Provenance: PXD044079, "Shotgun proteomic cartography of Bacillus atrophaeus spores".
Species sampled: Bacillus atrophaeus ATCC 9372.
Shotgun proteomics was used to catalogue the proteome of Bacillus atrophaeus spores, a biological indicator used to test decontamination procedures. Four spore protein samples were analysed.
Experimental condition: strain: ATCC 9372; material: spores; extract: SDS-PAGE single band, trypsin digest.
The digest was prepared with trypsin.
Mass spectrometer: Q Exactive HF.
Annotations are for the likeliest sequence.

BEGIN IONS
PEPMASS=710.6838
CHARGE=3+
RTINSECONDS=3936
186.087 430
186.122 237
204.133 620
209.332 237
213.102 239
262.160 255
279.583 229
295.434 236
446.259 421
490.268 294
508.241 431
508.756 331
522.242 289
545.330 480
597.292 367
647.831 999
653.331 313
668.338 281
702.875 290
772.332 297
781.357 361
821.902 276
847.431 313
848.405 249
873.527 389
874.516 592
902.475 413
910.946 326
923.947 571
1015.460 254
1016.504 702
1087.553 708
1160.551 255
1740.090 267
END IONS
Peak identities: 204.133 [y2], 446.259 [y4], 545.330 [y5], 902.475 [y8], 1087.553 [y10], 781.357 [b7], 522.242 [b9++], 186.122 [y2-H2O]
Candidate: STKHPDDYVANDELVLEGK
Confidence in the match: 90%
Theoretical neutral mass: 2129.0277 Da | Intensity explained: 27% | Bonds covered: 6 of 18 | Source protein: DUF2577 domain-containing protein (BATR1942_06425, A0ABM5LWK1) | Protein positions: 51-69 | Species: Bacillus atrophaeus